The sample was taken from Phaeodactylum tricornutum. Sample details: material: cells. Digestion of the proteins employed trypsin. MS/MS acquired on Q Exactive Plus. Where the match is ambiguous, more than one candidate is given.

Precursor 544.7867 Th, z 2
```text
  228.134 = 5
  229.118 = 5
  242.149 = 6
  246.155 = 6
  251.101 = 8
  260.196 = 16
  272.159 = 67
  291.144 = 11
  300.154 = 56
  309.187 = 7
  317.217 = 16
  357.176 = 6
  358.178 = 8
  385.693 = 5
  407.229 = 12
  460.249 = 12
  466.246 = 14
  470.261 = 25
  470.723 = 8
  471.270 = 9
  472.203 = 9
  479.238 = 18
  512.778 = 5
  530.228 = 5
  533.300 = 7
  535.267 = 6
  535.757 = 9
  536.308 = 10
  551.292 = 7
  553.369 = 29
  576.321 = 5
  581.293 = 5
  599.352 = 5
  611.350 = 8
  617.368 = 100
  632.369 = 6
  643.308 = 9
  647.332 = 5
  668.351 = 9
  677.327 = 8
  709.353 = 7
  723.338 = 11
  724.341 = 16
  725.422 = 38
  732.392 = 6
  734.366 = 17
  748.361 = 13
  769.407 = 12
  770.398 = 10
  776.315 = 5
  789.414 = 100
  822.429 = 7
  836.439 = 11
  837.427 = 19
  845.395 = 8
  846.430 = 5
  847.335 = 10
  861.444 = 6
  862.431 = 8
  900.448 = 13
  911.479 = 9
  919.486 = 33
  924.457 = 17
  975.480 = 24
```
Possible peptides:
1. (cam)-LEGDPLM(ox)IK (confidence 0.40)
2. LE(cam)GDPLM(ox)IK (confidence 0.25)
3. something unlisted (confidence 0.35)
What each peak is, assuming the first:
```text
  228.134 = 5 [?]
  229.118 = 5 [?]
  242.149 = 6 [?]
  246.155 = 6 [?]
  251.101 = 8 [?]
  260.196 = 16 [y2]
  272.159 = 67 [a2]
  291.144 = 11 [?]
  300.154 = 56 [b2]
  309.187 = 7 [y5(2+)]
  317.217 = 16 [?]
  357.176 = 6 [b3]
  358.178 = 8 [PLM(ox) internal]
  385.693 = 5 [?]
  407.229 = 12 [y3]
  460.249 = 12 [?]
  466.246 = 14 [?]
  470.261 = 25 [?]
  470.723 = 8 [?]
  471.270 = 9 [?]
  472.203 = 9 [b4]
  479.238 = 18 [?]
  512.778 = 5 [?]
  530.228 = 5 [?]
  533.300 = 7 [?]
  535.267 = 6 [?]
  535.757 = 9 [?]
  536.308 = 10 [?]
  551.292 = 7 [?]
  553.369 = 29 [y5-64]
  576.321 = 5 [?]
  581.293 = 5 [?]
  599.352 = 5 [?]
  611.350 = 8 [?]
  617.368 = 100 [y5]
  632.369 = 6 [?]
  643.308 = 9 [?]
  647.332 = 5 [?]
  668.351 = 9 [?]
  677.327 = 8 [?]
  709.353 = 7 [?]
  723.338 = 11 [?]
  724.341 = 16 [?]
  725.422 = 38 [?]
  732.392 = 6 [y6]
  734.366 = 17 [?]
  748.361 = 13 [?]
  769.407 = 12 [?]
  770.398 = 10 [?]
  776.315 = 5 [?]
  789.414 = 100 [y7]
  822.429 = 7 [?]
  836.439 = 11 [?]
  837.427 = 19 [?]
  845.395 = 8 [?]
  846.430 = 5 [?]
  847.335 = 10 [?]
  861.444 = 6 [?]
  862.431 = 8 [?]
  900.448 = 13 [y8-18]
  911.479 = 9 [?]
  919.486 = 33 [?]
  924.457 = 17 [?]
  975.480 = 24 [?]
```